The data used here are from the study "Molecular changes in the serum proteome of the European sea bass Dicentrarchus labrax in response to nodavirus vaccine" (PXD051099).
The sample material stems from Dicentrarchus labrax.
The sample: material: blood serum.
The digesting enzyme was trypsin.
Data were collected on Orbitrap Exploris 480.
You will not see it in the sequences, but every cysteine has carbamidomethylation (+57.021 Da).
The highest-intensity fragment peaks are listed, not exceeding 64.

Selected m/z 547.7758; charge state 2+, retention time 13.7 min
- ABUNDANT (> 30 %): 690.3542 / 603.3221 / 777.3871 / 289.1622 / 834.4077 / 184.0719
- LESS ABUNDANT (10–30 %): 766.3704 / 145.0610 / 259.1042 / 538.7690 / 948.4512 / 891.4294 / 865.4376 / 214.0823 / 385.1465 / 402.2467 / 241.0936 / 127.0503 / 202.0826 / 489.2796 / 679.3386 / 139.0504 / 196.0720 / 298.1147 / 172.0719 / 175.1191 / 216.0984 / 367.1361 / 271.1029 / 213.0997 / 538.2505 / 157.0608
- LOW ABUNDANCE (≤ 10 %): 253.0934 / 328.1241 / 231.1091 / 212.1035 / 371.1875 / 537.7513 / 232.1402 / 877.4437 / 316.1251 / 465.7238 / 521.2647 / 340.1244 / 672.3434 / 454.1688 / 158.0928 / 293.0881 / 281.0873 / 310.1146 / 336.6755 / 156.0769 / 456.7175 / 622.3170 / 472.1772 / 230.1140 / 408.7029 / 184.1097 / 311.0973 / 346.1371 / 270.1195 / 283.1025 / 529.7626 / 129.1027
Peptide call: QTVSGTTTGSR
Chance of being right: 0.90
PTMs: none
Molecular formula: C42H75N15O19
Precursor mass error: +0.6 ppm
Share of listed intensity explained: 13%
Bond coverage: 6 of 10
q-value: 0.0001
From protein: Complement component C7 (c7a, A0A8C4FDD5)
Residues: 274-284
Protein's organism: Dicentrarchus labrax
Order not fixed by the main ion series: Q1-T2, T7-S10
Annotated peaks:
y1-NH3	158.0928
y1	175.1191
b2-H2O	212.1035
b2	230.1140
y5	521.2647
precursor-H2O 2+	538.7690
y6	622.3170
y7	679.3386
y8	766.3704
y9	865.4376